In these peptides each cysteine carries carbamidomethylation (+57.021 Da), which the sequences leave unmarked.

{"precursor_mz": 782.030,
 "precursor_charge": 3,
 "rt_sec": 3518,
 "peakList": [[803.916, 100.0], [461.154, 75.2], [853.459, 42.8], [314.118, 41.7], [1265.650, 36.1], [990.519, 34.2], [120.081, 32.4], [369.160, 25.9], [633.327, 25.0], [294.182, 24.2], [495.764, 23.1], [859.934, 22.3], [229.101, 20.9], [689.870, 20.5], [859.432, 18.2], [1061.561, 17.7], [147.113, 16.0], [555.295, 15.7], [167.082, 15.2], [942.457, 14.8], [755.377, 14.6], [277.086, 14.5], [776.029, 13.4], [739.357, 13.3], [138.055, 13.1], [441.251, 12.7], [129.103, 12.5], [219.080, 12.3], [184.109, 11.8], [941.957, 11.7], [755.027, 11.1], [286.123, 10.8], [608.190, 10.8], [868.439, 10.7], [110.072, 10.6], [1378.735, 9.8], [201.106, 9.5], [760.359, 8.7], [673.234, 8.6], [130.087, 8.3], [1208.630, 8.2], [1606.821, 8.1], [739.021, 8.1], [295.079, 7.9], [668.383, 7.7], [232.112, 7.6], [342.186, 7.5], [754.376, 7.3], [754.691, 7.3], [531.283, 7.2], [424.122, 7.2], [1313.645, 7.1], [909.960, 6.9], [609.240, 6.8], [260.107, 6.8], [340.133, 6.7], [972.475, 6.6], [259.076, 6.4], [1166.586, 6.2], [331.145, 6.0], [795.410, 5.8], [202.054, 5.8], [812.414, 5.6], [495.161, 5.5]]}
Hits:
#1 QMAMM[Oxidation]EPMIGFAHGQINFFK, probability 0.45
#2 QMAM[Oxidation]MEPMIGFAHGQINFFK, probability 0.40
The doubt is over which residue is modified.
From protein: DCC-interacting protein 13-beta (APPL2, Q8NEU8); Protein positions: 193-212; Precursor neutral mass: 2343.068 Da
Identified fragments (top candidate): immonium H (110.072); immonium F (120.081); y1-H2O (129.103); y1-NH3 (130.087); y1 (147.113); int(PM-CO) (201.106); int(PM) (229.101); a2 (232.112); int(M[Oxidation]E-H2O) (259.076); b2 (260.107); int(M[Oxidation]E) (277.086); y2 (294.182); b3-NH3 (314.118); b3 (331.145); int(PMI) (342.186); y3 (441.251); y8^2 (495.764); y9^2 (531.283); y4 (555.295); y11^2 (633.327); y5 (668.383); y12^2 (689.870); p-H2O^3 (776.029); y14-NH3^2 (795.410); y14^2 (803.916); y7 (853.459); y15-H2O^2 (859.432); y15-H2O^2 isotope (859.934); y15^2 (868.439); y16-CH4SO^2 (909.960); y16^2 (941.957); y16^2 isotope (942.457); y8 (990.519); y9 (1061.561); y10 (1208.630); y11 (1265.650); y12 (1378.735); y14 (1606.821)

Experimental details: The biological material was derived from Homo sapiens. Digestion: trypsin. Fragmentation: HCD.